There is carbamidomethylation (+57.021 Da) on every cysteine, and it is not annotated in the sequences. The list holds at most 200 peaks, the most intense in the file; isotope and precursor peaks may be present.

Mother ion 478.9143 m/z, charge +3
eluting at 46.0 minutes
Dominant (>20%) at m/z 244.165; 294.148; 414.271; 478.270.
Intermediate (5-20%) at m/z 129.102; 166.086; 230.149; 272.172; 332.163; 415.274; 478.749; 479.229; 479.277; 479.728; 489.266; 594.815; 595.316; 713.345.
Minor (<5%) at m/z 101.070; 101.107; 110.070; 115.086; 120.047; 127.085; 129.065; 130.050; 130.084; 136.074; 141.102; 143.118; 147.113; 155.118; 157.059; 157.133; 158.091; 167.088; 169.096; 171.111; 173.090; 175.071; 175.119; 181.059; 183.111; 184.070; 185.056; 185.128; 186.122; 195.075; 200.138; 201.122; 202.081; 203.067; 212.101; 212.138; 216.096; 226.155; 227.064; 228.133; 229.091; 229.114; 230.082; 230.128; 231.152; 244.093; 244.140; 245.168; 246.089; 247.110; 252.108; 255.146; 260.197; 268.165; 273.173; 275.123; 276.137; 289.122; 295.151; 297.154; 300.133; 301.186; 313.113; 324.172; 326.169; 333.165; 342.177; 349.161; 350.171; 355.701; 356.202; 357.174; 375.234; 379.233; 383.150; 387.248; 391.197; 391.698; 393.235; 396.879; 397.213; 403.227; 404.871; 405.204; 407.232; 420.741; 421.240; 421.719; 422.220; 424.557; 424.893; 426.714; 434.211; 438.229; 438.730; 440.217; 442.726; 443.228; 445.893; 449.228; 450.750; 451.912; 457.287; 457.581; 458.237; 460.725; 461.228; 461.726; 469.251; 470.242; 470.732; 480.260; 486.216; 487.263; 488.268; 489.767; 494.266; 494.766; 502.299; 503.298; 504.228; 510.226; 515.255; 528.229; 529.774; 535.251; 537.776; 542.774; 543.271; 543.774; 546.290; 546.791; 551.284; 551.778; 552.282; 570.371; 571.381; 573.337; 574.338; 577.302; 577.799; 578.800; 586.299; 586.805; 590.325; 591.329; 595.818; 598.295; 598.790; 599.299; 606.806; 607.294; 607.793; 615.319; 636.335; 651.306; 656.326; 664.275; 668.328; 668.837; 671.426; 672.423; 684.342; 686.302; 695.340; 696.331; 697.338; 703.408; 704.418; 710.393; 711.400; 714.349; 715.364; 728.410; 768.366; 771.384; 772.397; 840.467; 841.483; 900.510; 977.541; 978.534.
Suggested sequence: VM[Oxidation]PNHHLSQTVR - almost certain, 99%
Theoretical neutral mass: 1433.7198 Da
Share of listed intensity explained: 13%
Neutral mass: 1433.721 Da
Order not shown by the fragments: T10-V11
Fragment assignments: 101.070 -> immonium Q, 110.070 -> immonium H, 158.091 -> y1-NH3, 175.119 -> y1, 183.111 -> b2-CH4SO, 247.110 -> b2, 375.234 -> y3, 396.879 -> y10³⁺, 397.213 -> y10³⁺ M+1, 420.741 -> y7²⁺, 421.240 -> y7²⁺ M+1, 445.893 -> y11³⁺, 457.581 -> precursor-CH4SO³⁺, 489.266 -> y8²⁺, 489.767 -> y8²⁺ M+1, 503.298 -> y4, 537.776 -> y9-NH3²⁺, 546.290 -> y9²⁺, 546.791 -> y9²⁺ M+1, 586.299 -> y10-NH3²⁺, 586.805 -> y10-NH3²⁺ M+1, 590.325 -> y5, 591.329 -> y5 M+1, 594.815 -> y10²⁺, 595.316 -> y10²⁺ M+1, 595.818 -> y10²⁺ M+2, 636.335 -> y11-CH4SO²⁺, 668.328 -> y11²⁺, 703.408 -> y6, 704.418 -> y6 M+1, 840.467 -> y7

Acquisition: The study examines how naturally resistant marine Synechococcus cyanobacteria resist infection by specialist and generalist cyanophages, and whether resistance acts outside the cell (blocking entry) or inside it (arrest during infection). Proteomics was run on cyanobacterial cultures infected with cyanophages, plus an uninfected culture. Sample details: organism: Synechococcus; treatment: uninfected. Protease for the digest: trypsin. Instrument: Q Exactive (fragmentation by HCD).